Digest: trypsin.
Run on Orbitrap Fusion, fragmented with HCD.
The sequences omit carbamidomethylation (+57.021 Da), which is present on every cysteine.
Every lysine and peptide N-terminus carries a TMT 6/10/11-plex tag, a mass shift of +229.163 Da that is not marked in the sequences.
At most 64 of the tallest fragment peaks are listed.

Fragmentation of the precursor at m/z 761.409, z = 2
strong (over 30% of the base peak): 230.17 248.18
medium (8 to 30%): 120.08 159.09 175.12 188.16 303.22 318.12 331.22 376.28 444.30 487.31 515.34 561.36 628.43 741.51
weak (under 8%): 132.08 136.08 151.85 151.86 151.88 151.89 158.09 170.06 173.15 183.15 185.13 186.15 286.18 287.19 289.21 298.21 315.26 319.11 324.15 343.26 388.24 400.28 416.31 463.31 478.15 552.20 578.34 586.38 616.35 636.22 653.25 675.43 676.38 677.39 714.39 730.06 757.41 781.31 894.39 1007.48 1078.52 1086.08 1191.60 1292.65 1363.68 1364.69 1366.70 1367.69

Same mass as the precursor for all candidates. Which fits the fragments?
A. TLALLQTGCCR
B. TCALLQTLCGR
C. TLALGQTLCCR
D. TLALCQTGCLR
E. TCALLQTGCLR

Answer: A, TLALLQTGCCR.

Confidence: near certain, 99%
Ion assignments: 158.09 [y1-NH3], 175.12 [y1], 230.17 [tag ion], 298.21 [int LAL], 303.22 [a1], 318.12 [y2-NH3], 319.11 [int TGC], 331.22 [b1], 416.31 [a2], 444.30 [b2], 478.15 [y3-NH3], 515.34 [b3], 552.20 [y4], 628.43 [b4], 636.22 [y5-NH3], 653.25 [y5], 741.51 [b5], 781.31 [y6], 894.39 [y7], 1007.48 [y8], 1078.52 [y9], 1191.60 [y10]